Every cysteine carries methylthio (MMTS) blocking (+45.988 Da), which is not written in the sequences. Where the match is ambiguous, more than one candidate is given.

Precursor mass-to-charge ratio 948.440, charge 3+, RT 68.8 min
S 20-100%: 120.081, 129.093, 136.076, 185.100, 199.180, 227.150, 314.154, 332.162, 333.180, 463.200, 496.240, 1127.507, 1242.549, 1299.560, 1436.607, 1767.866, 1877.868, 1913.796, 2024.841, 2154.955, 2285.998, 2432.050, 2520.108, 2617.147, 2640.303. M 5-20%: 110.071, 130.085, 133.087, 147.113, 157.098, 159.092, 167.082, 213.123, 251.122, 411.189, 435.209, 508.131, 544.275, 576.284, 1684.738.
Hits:
1. IIPSFMLQGGDFTHGN(+0.98)GMGGESIYGEK | 0.98
Mods: deamidation on N16 | Source protein: Peptidyl-prolyl cis-trans isomerase CYP20-1 (CYP20-1, Q9SP02) | Position in protein: 94-120 | Stretches of unproven order: S4-F5, L7-Q8, G9-D11, F12-T13, G17-I23, G25-E26
Assigned peaks:
y_1 147.11
y_3 333.18
y_4 496.24
y_11 1127.51
y_12 1242.55
y_13 1299.56
y_14 1436.61
y_16 1684.74
y_19 1913.80
y_21 2154.96
y_22 2286.00
y_24 2520.11
y_25 2617.15
y_1-17 130.09
y_20-17 2024.84
a_2 199.18
PSF-18 internal 314.15
PSF internal 332.16
PSFM internal 463.20
PSFML internal 576.28
Imm-H 110.07
Imm-F 120.08
Imm-Y 136.08

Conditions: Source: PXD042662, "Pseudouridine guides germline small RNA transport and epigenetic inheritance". Biological source: Arabidopsis thaliana. Sample details: extract: anti-GFP immunoprecipitation. Cleavage enzyme: trypsin. The peptides were measured on Orbitrap Exploris 480.